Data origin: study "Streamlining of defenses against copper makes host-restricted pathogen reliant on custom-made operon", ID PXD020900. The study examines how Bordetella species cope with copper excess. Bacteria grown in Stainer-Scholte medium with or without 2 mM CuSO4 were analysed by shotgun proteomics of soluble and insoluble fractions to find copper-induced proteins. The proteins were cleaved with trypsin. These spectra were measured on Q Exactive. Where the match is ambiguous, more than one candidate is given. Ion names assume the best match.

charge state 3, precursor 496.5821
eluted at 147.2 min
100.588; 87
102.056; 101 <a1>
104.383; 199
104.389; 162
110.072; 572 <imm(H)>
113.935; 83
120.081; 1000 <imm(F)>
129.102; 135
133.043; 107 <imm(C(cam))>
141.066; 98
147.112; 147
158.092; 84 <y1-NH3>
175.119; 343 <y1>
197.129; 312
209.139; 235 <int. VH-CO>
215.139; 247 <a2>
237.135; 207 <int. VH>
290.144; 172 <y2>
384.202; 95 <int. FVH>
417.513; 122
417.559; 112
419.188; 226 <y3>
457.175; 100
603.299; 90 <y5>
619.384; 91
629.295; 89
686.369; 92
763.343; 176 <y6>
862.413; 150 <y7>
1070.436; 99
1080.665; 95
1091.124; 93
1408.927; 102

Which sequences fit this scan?
ELFVHVC[Carbamidomethyl]ALEDR [secure]

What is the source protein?
Glutathione S-transferase (L490_4696, A0ABR4RKU8), residues 100 to 111.